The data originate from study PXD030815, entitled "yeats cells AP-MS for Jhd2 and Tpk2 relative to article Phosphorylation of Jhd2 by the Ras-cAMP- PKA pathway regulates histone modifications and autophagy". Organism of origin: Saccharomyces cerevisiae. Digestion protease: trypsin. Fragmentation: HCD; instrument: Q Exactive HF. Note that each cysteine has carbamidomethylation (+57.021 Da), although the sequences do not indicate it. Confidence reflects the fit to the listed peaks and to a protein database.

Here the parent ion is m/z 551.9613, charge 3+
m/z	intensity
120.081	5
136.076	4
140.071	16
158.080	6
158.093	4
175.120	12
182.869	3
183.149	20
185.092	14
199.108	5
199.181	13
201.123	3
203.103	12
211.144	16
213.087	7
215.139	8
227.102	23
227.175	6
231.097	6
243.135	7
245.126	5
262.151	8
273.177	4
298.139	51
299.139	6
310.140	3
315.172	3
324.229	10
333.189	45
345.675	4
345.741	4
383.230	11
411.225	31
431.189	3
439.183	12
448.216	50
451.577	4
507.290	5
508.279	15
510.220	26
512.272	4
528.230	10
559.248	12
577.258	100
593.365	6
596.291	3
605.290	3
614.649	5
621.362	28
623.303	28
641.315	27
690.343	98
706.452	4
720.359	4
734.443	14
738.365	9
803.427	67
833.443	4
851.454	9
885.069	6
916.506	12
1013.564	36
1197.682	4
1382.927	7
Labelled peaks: y1 = 175.120, y2 = 262.151, y3 = 333.189, y4 = 448.216, y5 = 577.258, y6 = 690.343, y6++ = 345.675, y7 = 803.427, y8 = 916.506, y9 = 1013.564, y9++ = 507.290, y11 = 1197.682, b2 = 231.097, b5 = 528.230, b6 = 641.315, b7 = 738.365, b8 = 851.454, y1-NH3 = 158.093, y2-NH3 = 245.126, y4-NH3 = 431.189, y5-H2O = 559.248, b2-H2O = 213.087, b3-H2O = 310.140, b4-H2O = 439.183, b5-H2O = 510.220, b6-H2O = 623.303, b7-H2O = 720.359, b8-H2O = 833.443, a2 = 203.103, internal LP-CO = 183.149, internal TP = 199.108, internal IL-CO = 199.181, internal LP = 211.144, internal LE-CO = 215.139, internal PE = 227.102, internal IL = 227.175, internal LE = 243.135, internal PEA = 298.139, internal LPI = 324.229, internal PEAL = 411.225, internal PEALP = 508.279, internal PEALPI = 621.362
Matches:
#1 ETPEALPILLEDASR, 99%
Molecular formula: C72H120N18O26
Share of listed intensity explained: 87%
Bond coverage: 12 of 14
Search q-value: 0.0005
Protein match: Aspartate--tRNA ligase, cytoplasmic (DPS1, P04802)
Location: 199-213
Protein's organism: Saccharomyces cerevisiae
Observed mass: 1652.862 Da
Cleavage: one end was not made by the enzyme